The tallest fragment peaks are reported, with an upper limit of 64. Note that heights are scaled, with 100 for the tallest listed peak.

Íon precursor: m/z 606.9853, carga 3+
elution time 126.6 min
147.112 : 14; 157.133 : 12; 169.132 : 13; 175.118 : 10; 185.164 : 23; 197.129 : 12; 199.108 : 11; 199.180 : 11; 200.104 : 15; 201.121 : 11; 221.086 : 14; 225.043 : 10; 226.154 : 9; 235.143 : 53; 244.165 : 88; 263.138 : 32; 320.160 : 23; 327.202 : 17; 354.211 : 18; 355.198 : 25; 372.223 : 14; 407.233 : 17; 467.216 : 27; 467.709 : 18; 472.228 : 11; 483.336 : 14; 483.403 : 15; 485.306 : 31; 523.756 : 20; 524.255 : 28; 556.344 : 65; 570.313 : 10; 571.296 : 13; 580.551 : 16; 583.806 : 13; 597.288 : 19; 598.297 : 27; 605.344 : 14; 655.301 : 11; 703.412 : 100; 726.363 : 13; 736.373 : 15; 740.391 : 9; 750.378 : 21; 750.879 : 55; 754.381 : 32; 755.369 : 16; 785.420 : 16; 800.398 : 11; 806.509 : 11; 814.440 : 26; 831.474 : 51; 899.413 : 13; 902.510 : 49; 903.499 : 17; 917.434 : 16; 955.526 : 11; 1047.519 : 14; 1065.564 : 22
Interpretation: VYGVSTFYAQFALQPK (confidence 99%)
Elemental formula: C88H127N19O23
Precursor error: -0.6 ppm
Measured neutral mass: 1817.934 Da
Order not shown by the fragments: V1-Y2, V4-F7
Interpreted peaks: y(6) 703.412 | y(2) 244.165 | y(5) 556.344 | a(2) 235.143 | y(7) 831.474 | y(8) 902.510 | b(7) 754.381 | b(2) 263.138 | y(4) 485.306 | y(7)-NH3 814.440 | y(3)-NH3 355.198 | b(3) 320.160 | y(9) 1065.564 | y(3)-H2O 354.211 | b(8) 917.434 | b(7)-H2O 736.373 | internal AQ 200.104 | y(1) 147.112 | y(3) 372.223 | y(2)-H2O 226.154

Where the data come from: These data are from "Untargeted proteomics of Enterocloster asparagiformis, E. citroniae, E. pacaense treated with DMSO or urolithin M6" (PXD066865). Recorded for this sample: material: cell lysate; treatment: vehicle (DMSO); time: 4 h. Proteins were cut into peptides with trypsin. These spectra were measured on Orbitrap Fusion.